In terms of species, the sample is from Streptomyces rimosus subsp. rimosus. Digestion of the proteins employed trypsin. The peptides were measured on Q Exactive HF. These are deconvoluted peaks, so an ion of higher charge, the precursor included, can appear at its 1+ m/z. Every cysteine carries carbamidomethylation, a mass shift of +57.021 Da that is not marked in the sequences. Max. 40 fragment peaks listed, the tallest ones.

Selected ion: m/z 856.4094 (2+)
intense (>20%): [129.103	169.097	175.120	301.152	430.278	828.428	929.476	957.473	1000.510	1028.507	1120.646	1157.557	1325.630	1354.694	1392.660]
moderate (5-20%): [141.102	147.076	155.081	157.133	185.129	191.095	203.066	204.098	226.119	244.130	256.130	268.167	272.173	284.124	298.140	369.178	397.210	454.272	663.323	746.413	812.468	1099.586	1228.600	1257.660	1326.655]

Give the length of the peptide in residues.
Residues: 16.

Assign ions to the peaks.
175.12 = y1 +R; 828.43 = y7; 957.47 = y8 +E; 1028.51 = y9 +A; 1157.56 = y10 +E; 1228.60 = y11 +A; 1325.63 = y12 +P; 663.32 = y12(2+); 185.13 = b2 +LA; 369.18 = b4-18; 157.13 = a2; 256.13 = SPA internal; 298.14 = PAE internal

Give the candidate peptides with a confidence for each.
LADSPAEAEPEQEAVR
Estimated confidence: very strong, 99%
Other contenders: n/a